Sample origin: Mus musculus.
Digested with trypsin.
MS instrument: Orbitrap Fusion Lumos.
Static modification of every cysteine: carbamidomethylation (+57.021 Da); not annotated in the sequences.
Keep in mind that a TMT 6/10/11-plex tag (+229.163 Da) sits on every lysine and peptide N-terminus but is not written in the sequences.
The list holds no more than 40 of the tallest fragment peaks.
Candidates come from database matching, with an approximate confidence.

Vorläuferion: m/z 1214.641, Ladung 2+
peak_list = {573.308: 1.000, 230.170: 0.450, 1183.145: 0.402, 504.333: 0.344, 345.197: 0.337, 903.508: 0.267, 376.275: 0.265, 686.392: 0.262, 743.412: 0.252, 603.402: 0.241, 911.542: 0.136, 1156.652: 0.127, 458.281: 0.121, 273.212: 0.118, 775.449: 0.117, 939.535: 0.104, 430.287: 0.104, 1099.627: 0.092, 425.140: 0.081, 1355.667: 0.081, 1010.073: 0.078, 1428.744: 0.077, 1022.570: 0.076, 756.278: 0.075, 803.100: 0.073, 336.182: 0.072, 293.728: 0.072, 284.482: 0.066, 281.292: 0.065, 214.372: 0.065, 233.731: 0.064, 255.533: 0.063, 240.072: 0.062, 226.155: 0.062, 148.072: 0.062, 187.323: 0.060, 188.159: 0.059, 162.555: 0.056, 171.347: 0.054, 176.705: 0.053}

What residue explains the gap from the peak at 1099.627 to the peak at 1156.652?
The residue mass of glycine (G) is 57.021, which matches the gap of 57.025.

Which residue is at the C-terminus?
K, lysine.

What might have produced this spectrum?
DIDLGPVM(ox)EGGPVGAGDVQK (prob. 99%)

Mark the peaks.
376.275 [y1], 504.333 [y2], 603.402 [y3], 775.449 [y5], 903.508 [y7], 1099.627 [y9], 1156.652 [y10], 345.197 [b1], 458.281 [b2], 573.308 [b3], 686.392 [b4], 743.412 [b5], 939.535 [b7], 1022.570 [b8-64], 430.287 [a2], 911.542 [a7], 230.170 [tag ion]

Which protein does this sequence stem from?
Transport and Golgi organization protein 1 homolog (Mia3, Q8BI84), residues 1135 to 1154.